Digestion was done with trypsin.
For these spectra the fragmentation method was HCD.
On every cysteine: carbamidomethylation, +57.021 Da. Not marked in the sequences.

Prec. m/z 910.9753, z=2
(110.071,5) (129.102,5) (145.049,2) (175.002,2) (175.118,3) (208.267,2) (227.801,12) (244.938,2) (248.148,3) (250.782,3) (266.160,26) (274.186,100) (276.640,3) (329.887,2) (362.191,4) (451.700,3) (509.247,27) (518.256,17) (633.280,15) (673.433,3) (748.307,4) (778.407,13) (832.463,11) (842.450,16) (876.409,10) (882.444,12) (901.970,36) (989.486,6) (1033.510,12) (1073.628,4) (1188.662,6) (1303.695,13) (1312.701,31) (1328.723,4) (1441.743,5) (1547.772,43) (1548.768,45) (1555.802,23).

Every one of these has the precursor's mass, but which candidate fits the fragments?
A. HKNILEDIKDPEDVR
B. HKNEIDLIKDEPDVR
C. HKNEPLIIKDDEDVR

Option: C; peptide: HKNEPLIIKDDEDVR.

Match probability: 0.99
Peak identities:
y(2)	274.186
b(13) M+1	1548.768
b(13)	1547.772
p-H2O++	901.970
y(11)	1312.701
b(4)	509.247
b(2)	266.160
y(13)	1555.802
y(4)	518.256
y(14)++	842.450
y(5)	633.280
y(13)++	778.407
b(11)	1303.695
b(7)	832.463
y(7)	876.409
y(8)	989.486
b(10)	1188.662
H immonium	110.071
y(12)	1441.743
y(6)	748.307
b(9)	1073.628
b(3)-H2O	362.191
b(2)-H2O	248.148
y(1)	175.118